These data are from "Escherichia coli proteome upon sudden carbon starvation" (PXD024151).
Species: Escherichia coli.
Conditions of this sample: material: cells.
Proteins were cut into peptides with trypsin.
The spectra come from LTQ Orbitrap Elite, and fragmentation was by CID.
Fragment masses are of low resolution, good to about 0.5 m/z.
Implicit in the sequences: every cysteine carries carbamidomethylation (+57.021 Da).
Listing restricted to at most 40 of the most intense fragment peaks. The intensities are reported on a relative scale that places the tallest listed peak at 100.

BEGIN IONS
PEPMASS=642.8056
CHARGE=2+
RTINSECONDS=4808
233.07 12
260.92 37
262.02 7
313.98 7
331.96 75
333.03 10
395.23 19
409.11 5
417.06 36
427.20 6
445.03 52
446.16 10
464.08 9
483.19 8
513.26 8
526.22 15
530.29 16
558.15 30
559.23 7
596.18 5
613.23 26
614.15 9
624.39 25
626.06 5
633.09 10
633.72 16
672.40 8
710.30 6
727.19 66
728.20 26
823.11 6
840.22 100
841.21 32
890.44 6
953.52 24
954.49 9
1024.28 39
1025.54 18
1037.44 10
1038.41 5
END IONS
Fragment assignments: 395.23 y3; 526.22 y4; 613.23 y5; 727.19 y6; 840.22 y7; 953.52 y8; 1024.28 y9; 260.92 b2; 331.96 b3; 445.03 b4; 558.15 b5; 672.40 b6; 890.44 b8; 596.18 y5-NH3; 710.30 y6-NH3; 313.98 b3-H2O; 427.20 b4-H2O; 233.07 a2; 417.06 a4; 633.72 precursor-H2O²⁺; 446.16 b4 13C; 559.23 b5 13C; 614.15 y5 13C; 728.20 y6 13C; 841.21 y7 13C; 954.49 y8 13C
Top candidate: MEAIINSMTM[Oxidation]K
Match confidence: 95%
Alternative assignments: nothing close
Elemental formula: C52H93N13O18S3; Intensity explained: 83%; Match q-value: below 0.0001; Taxon: Escherichia coli; Order not fixed by the main ion series: M1-E2, T9-K11